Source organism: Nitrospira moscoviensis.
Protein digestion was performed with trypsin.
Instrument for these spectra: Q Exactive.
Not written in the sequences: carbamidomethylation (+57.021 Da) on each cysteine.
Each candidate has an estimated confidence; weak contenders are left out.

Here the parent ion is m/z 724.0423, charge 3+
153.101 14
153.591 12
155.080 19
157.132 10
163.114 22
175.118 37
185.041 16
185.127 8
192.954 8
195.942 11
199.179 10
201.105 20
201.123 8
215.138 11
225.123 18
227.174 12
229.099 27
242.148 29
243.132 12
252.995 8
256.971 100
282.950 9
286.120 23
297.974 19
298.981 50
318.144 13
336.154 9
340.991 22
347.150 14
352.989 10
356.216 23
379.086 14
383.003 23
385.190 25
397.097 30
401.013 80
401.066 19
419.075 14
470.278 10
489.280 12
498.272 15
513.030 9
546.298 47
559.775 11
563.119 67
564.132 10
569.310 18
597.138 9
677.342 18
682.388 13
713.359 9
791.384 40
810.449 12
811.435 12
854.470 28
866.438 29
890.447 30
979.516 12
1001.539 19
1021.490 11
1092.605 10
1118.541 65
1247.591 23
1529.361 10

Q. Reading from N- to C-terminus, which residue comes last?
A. The residue is arginine (R).

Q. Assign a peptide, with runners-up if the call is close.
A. LQPGMVLAIEPMVNMGGSAVR
Reliability: almost certain

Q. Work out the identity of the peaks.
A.
- y1, 175.118
- b2-NH3, 225.123
- b2, 242.148
- int. PGM, 286.120
- int. PGMV, 385.190
- y5, 489.280
- int. PGMVL, 498.272
- y6, 546.298
- y11++, 559.775
- int. PGMVLA, 569.310
- y7, 677.342
- y8, 791.384
- b8, 810.449
- y9, 890.447
- y10, 1021.490
- y11, 1118.541
- y12, 1247.591

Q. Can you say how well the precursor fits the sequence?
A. We calculate m/z 724.0442, so the error is -2.7 ppm.

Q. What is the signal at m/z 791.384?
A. m/z 791.384 is labelled y8, which refers to the last 8 residues (NMGGSAVR), charge 1+.